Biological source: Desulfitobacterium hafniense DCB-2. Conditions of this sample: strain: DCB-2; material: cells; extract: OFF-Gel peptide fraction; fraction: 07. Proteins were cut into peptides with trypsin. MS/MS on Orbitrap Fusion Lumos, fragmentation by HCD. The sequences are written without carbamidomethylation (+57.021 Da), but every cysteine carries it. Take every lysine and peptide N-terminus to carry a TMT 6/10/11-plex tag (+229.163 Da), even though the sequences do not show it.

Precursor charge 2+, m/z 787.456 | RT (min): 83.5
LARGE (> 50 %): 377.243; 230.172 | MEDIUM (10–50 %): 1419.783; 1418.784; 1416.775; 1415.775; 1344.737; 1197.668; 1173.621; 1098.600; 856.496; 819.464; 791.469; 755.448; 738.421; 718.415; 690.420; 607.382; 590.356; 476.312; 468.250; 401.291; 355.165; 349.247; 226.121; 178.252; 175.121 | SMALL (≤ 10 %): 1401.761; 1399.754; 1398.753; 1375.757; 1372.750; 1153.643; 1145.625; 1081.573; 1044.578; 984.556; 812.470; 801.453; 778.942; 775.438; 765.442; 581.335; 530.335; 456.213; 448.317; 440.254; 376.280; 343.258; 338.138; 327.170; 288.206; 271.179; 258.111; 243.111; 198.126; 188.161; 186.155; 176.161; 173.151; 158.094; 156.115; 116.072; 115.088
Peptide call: FVNQTPQEIIR
ID confidence: 0.99
PTMs: only the fixed ones; Formula: C68[13C]4H117N18[15N]O20; Monoisotopic mass: 1572.8827 Da; Cleavages seen: 9 of 10; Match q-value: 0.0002; Species: Desulfitobacterium hafniense; Order not shown by the fragments: P6-Q7
Peak annotations: tag ion = 230.17; b1+ = 377.24; b5+ = 819.46; int(PQE) = 355.17; y1+ = 175.12; b4+ = 718.42; y6+ = 755.45; int(PQ) = 226.12; a1+ = 349.25; y10+ = 1197.67; b3+ = 590.36; y9+ = 1098.60; int(PQEI) = 468.25; b2+ = 476.31; y3+ = 401.29; b8+ = 1173.62; a4+ = 690.42; y6-NH3+ = 738.42; a5+ = 791.47; y7+ = 856.50; y2-NH3+ = 271.18; y8+ = 984.56; a2+ = 448.32; b5-H2O+ = 801.45; y2+ = 288.21; y9-NH3+ = 1081.57; precursor-NH3++ = 778.94; b7+ = 1044.58; int(NQ) = 243.11; y1-NH3+ = 158.09; int(QTP) = 327.17; int(QE) = 258.11; int(PQEII) = 581.34; int(TPQE) = 456.21; a8+ = 1145.63; int(PQ-CO) = 198.13; y4+ = 530.34